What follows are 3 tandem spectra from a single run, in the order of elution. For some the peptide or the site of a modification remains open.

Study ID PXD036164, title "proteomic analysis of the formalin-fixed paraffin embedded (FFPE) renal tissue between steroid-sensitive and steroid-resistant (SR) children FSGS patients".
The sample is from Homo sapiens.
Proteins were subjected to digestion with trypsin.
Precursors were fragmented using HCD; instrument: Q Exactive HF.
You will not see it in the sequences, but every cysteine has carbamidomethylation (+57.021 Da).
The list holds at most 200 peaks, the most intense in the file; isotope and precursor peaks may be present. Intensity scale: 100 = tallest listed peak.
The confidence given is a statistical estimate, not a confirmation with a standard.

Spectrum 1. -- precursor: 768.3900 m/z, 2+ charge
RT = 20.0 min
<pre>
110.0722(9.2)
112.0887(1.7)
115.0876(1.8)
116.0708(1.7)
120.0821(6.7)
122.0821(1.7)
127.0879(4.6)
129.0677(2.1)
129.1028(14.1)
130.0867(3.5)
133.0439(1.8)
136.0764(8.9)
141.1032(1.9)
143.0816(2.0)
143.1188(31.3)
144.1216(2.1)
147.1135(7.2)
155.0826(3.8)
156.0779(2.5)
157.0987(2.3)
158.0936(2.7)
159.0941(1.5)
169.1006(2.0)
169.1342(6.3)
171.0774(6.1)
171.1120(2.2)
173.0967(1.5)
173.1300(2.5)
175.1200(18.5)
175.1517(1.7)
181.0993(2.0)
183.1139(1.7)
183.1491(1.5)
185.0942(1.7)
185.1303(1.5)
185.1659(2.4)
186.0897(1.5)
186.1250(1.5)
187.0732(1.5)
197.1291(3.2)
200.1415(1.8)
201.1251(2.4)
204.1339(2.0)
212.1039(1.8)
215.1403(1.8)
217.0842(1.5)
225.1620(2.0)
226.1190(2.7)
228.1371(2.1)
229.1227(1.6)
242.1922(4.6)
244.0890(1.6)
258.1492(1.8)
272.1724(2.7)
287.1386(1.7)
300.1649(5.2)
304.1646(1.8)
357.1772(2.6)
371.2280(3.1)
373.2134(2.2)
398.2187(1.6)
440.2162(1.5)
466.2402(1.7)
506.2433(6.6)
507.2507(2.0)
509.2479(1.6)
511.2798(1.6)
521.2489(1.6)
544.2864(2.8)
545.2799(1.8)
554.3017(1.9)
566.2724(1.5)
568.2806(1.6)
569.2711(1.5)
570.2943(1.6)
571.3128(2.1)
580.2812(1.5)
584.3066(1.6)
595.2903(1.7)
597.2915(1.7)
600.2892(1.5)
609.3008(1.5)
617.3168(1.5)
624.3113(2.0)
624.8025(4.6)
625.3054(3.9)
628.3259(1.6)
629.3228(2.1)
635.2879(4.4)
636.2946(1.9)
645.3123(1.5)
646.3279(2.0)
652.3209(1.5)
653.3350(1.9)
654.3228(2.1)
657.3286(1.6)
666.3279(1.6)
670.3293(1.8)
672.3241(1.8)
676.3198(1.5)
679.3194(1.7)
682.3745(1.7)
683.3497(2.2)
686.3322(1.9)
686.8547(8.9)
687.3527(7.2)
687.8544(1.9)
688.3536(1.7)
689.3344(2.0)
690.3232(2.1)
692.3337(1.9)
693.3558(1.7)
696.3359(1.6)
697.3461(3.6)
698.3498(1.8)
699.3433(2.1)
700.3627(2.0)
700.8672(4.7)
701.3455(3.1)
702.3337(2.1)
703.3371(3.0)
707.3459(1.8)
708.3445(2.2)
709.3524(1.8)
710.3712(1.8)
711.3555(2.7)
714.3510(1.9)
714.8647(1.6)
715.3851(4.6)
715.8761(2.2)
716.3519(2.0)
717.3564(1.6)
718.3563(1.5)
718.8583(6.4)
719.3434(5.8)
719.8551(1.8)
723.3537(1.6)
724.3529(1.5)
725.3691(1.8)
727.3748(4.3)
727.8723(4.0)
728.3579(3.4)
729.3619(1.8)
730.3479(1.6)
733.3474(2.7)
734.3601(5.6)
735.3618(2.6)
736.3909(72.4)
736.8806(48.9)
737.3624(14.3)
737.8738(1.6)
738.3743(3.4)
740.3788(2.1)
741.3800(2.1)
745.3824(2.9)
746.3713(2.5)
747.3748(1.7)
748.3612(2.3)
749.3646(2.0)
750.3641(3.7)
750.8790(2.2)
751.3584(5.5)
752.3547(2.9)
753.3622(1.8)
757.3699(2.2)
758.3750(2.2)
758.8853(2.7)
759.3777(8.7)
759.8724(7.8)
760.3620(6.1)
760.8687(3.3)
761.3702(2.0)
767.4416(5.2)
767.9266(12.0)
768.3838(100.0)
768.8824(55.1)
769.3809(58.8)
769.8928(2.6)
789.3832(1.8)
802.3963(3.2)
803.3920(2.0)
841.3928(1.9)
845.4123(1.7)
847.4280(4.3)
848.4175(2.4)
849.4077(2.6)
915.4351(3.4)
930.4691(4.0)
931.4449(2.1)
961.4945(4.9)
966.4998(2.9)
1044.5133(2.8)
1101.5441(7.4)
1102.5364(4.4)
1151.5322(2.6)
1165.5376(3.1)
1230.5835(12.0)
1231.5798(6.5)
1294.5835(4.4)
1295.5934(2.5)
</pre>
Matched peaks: 768.3838 precursor++, 736.3909 precursor-CH4SO++, 769.3809 precursor++ 2nd isotope, 768.8824 precursor++ isotope, 175.1200 y1+, 1230.5835 y11-CH4SO+, 686.8547 y12-CH4SO++, 759.3777 precursor-H2O++, 759.8724 precursor-H2O++ isotope, 1101.5441 b10+, 687.3527 y12-CH4SO++ isotope, 506.2433 y4+, 1231.5798 y11-CH4SO+ isotope, 718.8583 y12++, 734.3601 y6+, 961.4945 y8+, 242.1922 b2+, 635.2879 y5+, 1294.5835 y11+, 847.4280 y7+, 1165.5376 y10+, 371.2280 b3+, 158.0936 y1-NH3+, 735.3618 y6+ isotope, 1295.5934 y11+ isotope, 225.1620 b2-NH3+, 716.3519 y6-H2O+, 507.2507 y4+ isotope, 689.3344 b6+, 636.2946 y5+ isotope, 687.8544 y12-CH4SO++ 2nd isotope, 672.3241 b12-H2O++, 304.1646 y2+, 688.3536 y12-CH4SO++ 3rd isotope, 287.1386 y2-NH3+, 112.0887 imm R-NH3, 717.3564 y6-H2O+ isotope, 718.3563 y6-H2O+ 2nd isotope
Assignment: VK(me)EGM(ox)NIVEAMER (prob. 0.90)
Chemical formula: C63H110N18O22S2
Matched intensity: 46%
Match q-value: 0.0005
Precursor neutral mass: 1534.765 Da

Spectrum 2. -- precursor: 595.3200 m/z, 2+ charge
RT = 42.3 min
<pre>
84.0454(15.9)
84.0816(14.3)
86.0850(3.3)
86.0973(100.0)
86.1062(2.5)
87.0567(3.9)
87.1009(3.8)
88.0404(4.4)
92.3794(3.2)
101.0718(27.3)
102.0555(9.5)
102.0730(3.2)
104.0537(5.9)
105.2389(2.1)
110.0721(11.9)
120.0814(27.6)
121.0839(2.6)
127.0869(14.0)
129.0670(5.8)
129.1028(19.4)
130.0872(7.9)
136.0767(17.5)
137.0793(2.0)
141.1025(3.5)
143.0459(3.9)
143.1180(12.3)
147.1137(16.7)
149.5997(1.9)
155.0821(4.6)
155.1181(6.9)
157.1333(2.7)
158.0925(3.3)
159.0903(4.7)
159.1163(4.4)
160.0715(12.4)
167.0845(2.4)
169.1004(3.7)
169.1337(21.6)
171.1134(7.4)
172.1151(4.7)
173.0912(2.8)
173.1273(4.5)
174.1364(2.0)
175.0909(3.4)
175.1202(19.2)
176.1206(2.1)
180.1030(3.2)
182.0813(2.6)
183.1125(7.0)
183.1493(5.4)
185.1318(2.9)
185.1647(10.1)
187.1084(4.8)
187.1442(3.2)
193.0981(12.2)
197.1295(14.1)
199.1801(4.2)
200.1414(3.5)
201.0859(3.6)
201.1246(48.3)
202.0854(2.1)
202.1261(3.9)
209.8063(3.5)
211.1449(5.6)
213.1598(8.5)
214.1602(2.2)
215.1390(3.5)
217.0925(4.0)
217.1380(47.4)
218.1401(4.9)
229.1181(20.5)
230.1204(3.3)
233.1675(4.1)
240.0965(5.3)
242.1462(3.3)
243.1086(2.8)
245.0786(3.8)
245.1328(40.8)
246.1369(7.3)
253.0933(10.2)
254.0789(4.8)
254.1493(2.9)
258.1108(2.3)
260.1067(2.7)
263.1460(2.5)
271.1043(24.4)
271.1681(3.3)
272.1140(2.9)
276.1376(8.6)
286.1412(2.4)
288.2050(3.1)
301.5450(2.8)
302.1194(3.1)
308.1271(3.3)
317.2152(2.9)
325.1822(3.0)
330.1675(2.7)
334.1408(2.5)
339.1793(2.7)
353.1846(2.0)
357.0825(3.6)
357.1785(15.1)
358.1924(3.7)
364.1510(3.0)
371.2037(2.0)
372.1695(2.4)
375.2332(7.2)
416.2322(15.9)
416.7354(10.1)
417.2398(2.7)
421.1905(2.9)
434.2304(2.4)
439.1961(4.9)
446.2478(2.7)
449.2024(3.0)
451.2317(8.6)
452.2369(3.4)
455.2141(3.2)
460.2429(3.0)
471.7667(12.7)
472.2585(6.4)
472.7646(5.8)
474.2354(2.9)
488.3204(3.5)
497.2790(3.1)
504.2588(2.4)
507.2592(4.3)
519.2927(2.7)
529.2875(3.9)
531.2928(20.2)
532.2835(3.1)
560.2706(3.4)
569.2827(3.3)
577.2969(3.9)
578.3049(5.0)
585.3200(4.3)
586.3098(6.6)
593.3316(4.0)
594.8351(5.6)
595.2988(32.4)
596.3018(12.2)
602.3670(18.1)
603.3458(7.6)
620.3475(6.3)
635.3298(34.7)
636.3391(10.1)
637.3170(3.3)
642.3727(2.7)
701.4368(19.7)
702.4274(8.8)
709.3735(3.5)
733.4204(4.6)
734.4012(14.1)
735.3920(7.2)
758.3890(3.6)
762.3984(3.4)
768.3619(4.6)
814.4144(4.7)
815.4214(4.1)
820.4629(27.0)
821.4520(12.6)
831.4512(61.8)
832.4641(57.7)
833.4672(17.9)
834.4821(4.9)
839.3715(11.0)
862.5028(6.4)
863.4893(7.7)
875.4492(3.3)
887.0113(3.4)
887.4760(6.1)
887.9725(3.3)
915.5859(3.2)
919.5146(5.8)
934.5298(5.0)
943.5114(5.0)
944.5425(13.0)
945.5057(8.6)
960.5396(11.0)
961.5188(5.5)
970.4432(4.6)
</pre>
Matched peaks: 86.0973 imm L/I, 201.1246 a2+, 101.0718 imm Q, 229.1181 b2+, 175.1202 y1+, 84.0454 imm Q-NH3, 357.1785 b3+, 702.4274 y6+, 603.3458 y5+, 375.2332 y3+, 586.3098 precursor-H2O++, 472.2585 y8-H2O++, 104.0537 imm M, 472.7646 y8-H2O++ isotope, 961.5188 y8+, 943.5114 y8-H2O+, 88.0404 a1+, 529.2875 y9-NH3++, 202.1261 a2+ isotope, 87.1009 imm L/I isotope, 488.3204 y4+, 569.2827 b5-H2O+, 158.0925 y1-NH3+, 230.1204 b2+ isotope, 288.2050 y2+
Assignment: DLQMVN(deam)ISLR (prob. 0.40)
Precursor neutral mass: 1188.625 Da

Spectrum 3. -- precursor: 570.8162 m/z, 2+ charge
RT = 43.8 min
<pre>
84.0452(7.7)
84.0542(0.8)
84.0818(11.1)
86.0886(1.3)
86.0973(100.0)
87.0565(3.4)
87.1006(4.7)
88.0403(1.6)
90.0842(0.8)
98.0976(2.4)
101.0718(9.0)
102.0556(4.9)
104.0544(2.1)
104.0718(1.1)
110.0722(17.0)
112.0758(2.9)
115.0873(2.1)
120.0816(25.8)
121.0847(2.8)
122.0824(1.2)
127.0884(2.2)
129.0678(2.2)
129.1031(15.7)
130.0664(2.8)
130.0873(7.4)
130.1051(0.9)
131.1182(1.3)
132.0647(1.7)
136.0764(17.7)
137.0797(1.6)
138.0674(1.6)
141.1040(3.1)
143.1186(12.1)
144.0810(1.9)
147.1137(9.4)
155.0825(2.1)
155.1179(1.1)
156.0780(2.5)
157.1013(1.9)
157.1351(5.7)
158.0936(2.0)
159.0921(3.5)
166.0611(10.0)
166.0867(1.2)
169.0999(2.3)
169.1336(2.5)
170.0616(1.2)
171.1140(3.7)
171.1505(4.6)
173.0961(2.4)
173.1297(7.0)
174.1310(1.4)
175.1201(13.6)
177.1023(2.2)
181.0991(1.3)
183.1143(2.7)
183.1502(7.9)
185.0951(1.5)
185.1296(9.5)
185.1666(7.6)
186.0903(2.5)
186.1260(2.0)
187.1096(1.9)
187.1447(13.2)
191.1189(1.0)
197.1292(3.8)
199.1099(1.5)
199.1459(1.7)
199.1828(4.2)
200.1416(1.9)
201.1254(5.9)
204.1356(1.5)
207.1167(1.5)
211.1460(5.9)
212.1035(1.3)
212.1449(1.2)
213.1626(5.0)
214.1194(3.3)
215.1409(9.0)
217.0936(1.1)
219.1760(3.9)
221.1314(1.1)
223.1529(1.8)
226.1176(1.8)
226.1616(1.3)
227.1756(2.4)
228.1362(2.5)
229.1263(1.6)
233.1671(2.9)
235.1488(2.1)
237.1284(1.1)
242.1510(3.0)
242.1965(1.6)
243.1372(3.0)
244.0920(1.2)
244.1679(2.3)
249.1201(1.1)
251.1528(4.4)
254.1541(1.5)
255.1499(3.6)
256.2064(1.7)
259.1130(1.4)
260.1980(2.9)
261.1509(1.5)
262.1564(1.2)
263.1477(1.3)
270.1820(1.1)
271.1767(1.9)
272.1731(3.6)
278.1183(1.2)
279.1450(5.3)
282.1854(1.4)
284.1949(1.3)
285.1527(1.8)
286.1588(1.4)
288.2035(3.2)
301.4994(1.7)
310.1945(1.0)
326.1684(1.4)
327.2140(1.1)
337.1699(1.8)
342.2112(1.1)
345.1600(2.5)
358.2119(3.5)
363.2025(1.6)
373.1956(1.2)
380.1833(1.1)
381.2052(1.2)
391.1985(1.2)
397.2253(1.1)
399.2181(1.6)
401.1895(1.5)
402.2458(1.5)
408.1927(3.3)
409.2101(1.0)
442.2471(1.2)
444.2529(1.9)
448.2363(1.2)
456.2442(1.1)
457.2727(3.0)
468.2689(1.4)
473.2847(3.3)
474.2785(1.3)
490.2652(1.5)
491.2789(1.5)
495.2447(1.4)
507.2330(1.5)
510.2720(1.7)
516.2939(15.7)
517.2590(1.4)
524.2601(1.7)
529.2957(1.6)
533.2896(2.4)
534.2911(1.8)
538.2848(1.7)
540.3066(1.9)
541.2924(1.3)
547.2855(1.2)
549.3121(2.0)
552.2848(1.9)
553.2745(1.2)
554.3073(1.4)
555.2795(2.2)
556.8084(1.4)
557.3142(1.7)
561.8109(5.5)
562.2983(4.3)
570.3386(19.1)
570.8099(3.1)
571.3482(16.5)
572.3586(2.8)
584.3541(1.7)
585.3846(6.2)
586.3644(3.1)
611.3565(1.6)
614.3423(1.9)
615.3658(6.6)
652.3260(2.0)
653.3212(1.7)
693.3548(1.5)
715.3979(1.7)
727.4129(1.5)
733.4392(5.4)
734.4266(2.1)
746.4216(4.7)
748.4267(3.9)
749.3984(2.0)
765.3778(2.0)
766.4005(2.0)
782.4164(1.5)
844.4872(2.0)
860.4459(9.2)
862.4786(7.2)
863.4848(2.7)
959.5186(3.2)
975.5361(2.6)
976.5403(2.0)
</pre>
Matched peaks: 86.0973 imm L/I, 120.0816 imm F, 110.0722 imm H, 175.1201 y1+, 166.0611 b1+, 101.0718 imm Q, 84.0452 imm E-H2O, 862.4786 y7+, 561.8109 precursor-H2O++, 733.4392 y6+, 279.1450 b2+, 102.0556 imm E, 87.1006 imm L/I isotope, 251.1528 a2+, 562.2983 precursor-NH3++, 408.1927 b3+, 473.2847 y4+, 288.2035 y2+, 570.8099 precursor++, 586.3644 y5+, 121.0847 imm F isotope, 863.4848 y7+ isotope, 158.0936 y1-NH3+, 271.1767 y2-NH3+, 138.0674 a1+
Assignment: (fo)-HLEFLGQLR (prob. 0.75)
Precursor neutral mass: 1139.618 Da